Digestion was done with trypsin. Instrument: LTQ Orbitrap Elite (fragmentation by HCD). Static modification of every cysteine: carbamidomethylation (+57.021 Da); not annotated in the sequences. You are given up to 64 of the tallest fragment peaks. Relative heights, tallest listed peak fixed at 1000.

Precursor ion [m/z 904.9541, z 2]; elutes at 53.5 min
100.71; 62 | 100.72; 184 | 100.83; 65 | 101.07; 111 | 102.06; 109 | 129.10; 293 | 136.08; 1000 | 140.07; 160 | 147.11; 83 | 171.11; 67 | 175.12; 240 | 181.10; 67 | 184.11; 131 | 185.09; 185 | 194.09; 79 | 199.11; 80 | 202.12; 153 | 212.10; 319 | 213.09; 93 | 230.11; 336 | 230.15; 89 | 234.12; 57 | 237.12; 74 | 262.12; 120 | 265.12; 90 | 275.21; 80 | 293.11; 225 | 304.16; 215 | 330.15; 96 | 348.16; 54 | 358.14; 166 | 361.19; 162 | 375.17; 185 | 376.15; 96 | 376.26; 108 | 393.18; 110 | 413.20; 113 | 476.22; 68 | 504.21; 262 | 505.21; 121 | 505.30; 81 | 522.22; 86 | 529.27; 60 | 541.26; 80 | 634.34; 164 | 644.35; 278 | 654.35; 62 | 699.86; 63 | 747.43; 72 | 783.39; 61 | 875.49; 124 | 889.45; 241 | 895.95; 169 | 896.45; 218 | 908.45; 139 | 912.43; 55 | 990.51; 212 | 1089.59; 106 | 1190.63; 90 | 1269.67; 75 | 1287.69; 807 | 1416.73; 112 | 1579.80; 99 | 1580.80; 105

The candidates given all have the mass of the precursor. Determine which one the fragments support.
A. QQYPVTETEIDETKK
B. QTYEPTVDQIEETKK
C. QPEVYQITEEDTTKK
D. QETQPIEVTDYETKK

B, QTYEPTVDQIEETKK. Count of matched b and y ions: 4 for A, 17 for B, 3 for C and 5 for D.

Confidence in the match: firm
Identified fragments:
  101.07 a1
  102.06 E immonium
  129.10 y1-18
  136.08 Y immonium
  147.11 y1
  171.11 internal PT-28
  181.10 internal PT-18
  199.11 internal PT
  202.12 a2
  212.10 b2-18
  213.09 b2-17
  230.11 b2
  230.15 internal TK
  237.12 internal TY-28
  265.12 internal TY
  275.21 y2
  293.11 internal YE
  375.17 b3-18
  376.15 b3-17
  376.26 y3
  393.18 b3
  413.20 internal PTVD
  504.21 b4-18
  505.30 y4
  522.22 b4
  541.26 internal PTVDQ
  634.34 y5
  644.35 y11(2+)
  654.35 internal PTVDQI
  699.86 y12-18(2+)
  747.43 y6
  875.49 y7
  895.95 prec-18(2+)
  896.45 prec-17(2+)
  990.51 y8
  1089.59 y9
  1190.63 y10
  1269.67 y11-18
  1287.69 y11
  1416.73 y12
  1579.80 y13
  1580.80 y13+i